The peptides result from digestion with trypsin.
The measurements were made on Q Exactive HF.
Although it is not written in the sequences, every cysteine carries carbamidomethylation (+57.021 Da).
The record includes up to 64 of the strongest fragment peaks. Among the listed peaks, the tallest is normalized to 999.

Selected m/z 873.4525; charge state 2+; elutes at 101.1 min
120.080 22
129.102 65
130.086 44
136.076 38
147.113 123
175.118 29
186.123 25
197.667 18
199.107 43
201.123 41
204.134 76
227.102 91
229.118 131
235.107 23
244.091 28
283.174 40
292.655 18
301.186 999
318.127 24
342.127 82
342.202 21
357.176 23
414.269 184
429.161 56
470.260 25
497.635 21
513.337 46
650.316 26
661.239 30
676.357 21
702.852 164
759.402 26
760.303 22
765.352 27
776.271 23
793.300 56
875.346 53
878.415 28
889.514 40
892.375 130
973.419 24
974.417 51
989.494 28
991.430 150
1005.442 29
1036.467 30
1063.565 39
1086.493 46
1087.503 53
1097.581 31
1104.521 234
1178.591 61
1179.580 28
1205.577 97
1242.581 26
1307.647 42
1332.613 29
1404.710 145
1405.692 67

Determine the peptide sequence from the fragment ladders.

Precursor record: m/z 873.4525 | charge 2+ | neutral mass 1744.890 Da.

y series, C-terminal end first, starting from the mass of water plus a proton (19.018):
y1 147.113: +128.095 = K
y2 204.134: +57.021 = G
y3 301.186: +97.052 = P
y4 414.269: +113.083 = L/I
y5 513.337: +99.068 = V
y(n) 889.514: +376.177 = an unassigned stretch
y(n) 1063.565: +174.051 = tentatively S + S
y(n) 1178.591: +115.026 = D
y(n) 1307.647: +129.056 = E
y(n) 1404.710: +97.063 = P
Subtract the last y ion from the whole peptide (MH+): 341.19 = an unassigned stretch

b series from the N-terminal end, starting value H+ (1.007):
b2 229.118: +228.111 = maybe D + L/I, or E + V, or M + P; order not shown
b3 342.202: +113.084 = L/I
b(n) 1332.613: +990.411 = an unassigned stretch

Result: [gap 228.111]LPED[gap 174.051][gap 376.177]VLPGK, incomplete where a mass is shown. Mass does not tell L from I, so L stands for either.

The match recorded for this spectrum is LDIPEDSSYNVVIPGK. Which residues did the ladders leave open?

The gap of 228.111 is LD, calculated 228.111.
The gap of 174.051 is SS, calculated 174.064.
The gap of 376.177 is YNV, calculated 376.175.
Whole peptide: calculated 1744.888 Da, measured 1744.890.

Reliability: 99%
Ion assignments: y1-H2O (129.10) | y1-NH3 (130.09) | immonium Y (136.08) | y1 (147.11) | y2-H2O (186.12) | internal-PE-CO (199.11) | a2 (201.12) | y2 (204.13) | internal-PE (227.10) | b2 (229.12) | y3-H2O (283.17) | y3 (301.19) | internal-PED (342.13) | b3 (342.20) | y4 (414.27) | internal-PEDS (429.16) | y5 (513.34) | y13++ (702.85) | y14++ (759.40) | y8 (889.51) | y10 (1063.57) | y11 (1178.59) | y12 (1307.65) | b12 (1332.61) | y13 (1404.71)